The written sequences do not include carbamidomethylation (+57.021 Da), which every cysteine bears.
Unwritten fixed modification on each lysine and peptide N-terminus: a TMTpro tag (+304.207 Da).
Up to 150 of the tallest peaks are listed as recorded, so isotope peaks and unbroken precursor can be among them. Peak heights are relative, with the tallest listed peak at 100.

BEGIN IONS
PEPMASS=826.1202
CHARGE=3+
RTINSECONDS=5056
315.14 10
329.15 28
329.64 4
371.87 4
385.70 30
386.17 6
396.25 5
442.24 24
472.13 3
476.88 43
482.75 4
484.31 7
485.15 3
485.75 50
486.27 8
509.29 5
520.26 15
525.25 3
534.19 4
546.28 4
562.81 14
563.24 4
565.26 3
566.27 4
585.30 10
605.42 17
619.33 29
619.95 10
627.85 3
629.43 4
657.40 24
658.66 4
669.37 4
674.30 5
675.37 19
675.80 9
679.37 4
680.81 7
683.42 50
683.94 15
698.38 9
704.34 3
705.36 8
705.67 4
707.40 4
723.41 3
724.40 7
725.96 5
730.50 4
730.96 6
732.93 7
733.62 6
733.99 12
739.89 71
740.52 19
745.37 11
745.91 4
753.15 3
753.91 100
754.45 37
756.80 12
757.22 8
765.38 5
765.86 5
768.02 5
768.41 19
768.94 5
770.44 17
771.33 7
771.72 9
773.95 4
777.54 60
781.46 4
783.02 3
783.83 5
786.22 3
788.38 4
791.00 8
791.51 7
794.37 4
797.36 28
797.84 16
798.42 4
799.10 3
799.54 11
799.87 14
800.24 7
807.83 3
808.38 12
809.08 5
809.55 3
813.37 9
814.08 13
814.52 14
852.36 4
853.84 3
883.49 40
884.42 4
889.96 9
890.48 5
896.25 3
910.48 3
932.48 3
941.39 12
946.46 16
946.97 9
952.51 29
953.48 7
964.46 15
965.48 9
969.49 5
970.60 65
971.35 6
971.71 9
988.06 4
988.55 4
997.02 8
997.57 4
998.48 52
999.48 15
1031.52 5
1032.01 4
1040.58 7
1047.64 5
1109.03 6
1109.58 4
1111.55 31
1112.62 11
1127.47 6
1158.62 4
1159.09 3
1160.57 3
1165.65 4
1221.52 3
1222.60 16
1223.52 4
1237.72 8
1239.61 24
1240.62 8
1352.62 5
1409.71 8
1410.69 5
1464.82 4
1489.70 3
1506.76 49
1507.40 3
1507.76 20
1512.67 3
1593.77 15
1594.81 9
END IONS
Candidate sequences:
* TGGHLLSPGIQLGQDLTSHLQ [very strong]
Modified residues: only the fixed ones | Formula: C102[13C]7H179N29[15N]2O34 | Precursor mass error: -0.7 ppm | Cleavages seen: 17 of 20 | From protein: TolB protein (KY5_0227c, A0A291Q171) | Location: 823-843 | Measured neutral mass: 2475.339 Da
Assigned peaks:
mz,ion
329.15,b4^2+
385.70,b5^2+
442.24,b6^2+
484.31,y4
485.75,b7^2+
520.26,b3
562.81,b9^2+
585.30,y5
619.33,b10^2+
657.40,b4
683.42,b11^2+
698.38,y6
705.36,y13^2+
739.89,b12^2+
753.91,y14^2+
768.41,b13^2+
770.44,b5
771.33,b5 13C
777.54,b20^3+
797.36,y15^2+
813.37,y7
883.49,b6
884.42,b6 13C
889.96,b15^2+
910.48,y17^2+
941.39,y8
946.46,b16^2+
952.51,b7-18
953.48,b7-18 13C
970.60,b7
997.02,b17^2+
998.48,y9
999.48,y9 13C
1040.58,b18^2+
1111.55,y10
1112.62,y10 13C
1165.65,b20^2+
1222.60,y11-17
1223.52,y11-17 13C
1237.72,b10
1239.61,y11
1240.62,y11 13C
1352.62,y12
1409.71,y13
1410.69,y13 13C
1506.76,y14
1593.77,y15
1594.81,y15 13C

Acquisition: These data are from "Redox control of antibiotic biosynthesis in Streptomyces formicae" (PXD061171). Species sampled: Streptomyces formicae. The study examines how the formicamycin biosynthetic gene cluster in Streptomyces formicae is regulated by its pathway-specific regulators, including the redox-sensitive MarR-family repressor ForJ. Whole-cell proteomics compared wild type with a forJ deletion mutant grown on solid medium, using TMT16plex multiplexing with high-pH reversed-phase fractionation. Sample details: material: whole-cell biomass; medium: SFM agar; time: 5 days growth. The digesting enzyme was trypsin. Which instrument and fragmentation? Orbitrap Eclipse and CID. Low-resolution MS/MS; allow 0.5 m/z on fragment masses.